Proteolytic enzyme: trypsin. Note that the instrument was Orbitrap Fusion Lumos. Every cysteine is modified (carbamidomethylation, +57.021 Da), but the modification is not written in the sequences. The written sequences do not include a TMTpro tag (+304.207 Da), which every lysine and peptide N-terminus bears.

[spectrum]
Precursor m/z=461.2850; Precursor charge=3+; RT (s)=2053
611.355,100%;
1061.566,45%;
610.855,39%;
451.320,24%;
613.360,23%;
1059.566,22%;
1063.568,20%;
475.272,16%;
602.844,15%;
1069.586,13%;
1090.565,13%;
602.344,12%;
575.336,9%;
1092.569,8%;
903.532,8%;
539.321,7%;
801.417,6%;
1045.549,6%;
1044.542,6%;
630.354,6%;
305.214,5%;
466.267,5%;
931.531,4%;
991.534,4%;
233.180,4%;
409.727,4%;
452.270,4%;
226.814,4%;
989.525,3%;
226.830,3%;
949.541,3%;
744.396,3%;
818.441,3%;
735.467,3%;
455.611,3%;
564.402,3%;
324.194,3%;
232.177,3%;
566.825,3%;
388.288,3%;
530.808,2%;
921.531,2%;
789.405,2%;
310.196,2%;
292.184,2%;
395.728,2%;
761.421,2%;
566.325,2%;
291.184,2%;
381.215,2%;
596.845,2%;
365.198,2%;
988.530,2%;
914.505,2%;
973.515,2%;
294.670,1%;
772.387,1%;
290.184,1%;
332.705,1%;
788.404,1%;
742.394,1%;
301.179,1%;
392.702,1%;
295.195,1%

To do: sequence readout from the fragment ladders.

The precursor m/z of 461.2850 at charge 3+ translates to a neutral mass of 1380.833 Da.

y-ion ladder, read starting at the C-terminus, from H2O plus a proton (19.018):
y1 451.320: +432.302 = K(+304.21)
y2 564.402: +113.082 = L/I
y4 735.467: +171.065 = perhaps G + N (order unknown)
y ion 921.531: +186.064 = perhaps W, or A + D, or E + G (order unknown)
From the end of the y ladder to the whole peptide (MH+): 460.31 = R with the terminal +304.21

The b-ion series, read from the N-terminus, with a start of 1.007 (one proton):
b ion 761.421: +760.414 = an unread stretch
b ion 818.441: +57.020 = G
b ion 931.531: +113.090 = L/I
Going from the last b ion to the whole peptide (MH+ minus water): 432.30 = K(+304.21)

Joining the ladders at b 761.421 and y 735.467: 114.04 = N

What the steps support is R<186.064>NGLK; they leave the rest open. Each L may be isoleucine.

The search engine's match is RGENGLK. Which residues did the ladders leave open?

Gap 186.064 -> GE (186.064)
Calculated mass 1380.833 Da; observed 1380.833 Da.

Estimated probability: 0.99
Interpreted peaks:
451.32 y1
564.40 y2
735.47 y4
921.53 y6
324.19 b3²⁺
761.42 b4
381.22 b4²⁺
818.44 b5
409.73 b5²⁺
931.53 b6
466.27 b6²⁺
630.35 b3-NH3
744.40 b4-NH3
801.42 b5-NH3
914.51 b6-NH3
903.53 a6
455.61 precursor-NH3³⁺
305.21 whole tag